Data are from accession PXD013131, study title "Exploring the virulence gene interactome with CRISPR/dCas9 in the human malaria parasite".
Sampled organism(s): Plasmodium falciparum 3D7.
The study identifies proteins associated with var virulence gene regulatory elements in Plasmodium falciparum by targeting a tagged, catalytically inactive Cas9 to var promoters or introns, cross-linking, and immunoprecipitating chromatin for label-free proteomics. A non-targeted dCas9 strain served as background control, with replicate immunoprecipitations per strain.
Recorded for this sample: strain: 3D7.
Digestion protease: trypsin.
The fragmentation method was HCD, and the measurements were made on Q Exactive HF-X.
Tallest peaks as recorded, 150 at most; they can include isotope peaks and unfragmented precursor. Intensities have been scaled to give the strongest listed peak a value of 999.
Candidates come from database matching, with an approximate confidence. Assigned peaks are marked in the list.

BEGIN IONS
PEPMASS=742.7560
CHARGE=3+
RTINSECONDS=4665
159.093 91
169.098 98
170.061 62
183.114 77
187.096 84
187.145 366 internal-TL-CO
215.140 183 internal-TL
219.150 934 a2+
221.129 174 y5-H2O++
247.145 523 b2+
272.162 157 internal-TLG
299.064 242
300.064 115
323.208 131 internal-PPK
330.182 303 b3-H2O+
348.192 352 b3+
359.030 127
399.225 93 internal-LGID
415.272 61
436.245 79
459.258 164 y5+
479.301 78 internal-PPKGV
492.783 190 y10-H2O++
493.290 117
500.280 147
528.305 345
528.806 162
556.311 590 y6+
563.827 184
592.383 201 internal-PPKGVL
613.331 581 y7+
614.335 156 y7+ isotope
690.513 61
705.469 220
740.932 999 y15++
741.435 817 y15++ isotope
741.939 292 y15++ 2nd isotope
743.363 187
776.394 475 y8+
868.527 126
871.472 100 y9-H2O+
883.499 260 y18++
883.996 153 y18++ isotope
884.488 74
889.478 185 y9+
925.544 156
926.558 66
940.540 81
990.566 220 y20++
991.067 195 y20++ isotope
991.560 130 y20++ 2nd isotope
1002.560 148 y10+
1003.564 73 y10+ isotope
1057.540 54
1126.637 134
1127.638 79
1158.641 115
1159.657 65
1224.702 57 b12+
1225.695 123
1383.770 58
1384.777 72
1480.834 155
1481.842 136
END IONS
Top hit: FVTLGIDPPKGVLLYGPPGTGK [99%]
Modified residues: none; Formula: C106H168N24O28; Error: +0.1 ppm; Intensity explained: 70%; Cleavages seen: 10 of 21; Protein's organism: Plasmodium falciparum; Measured neutral mass: 2225.246 Da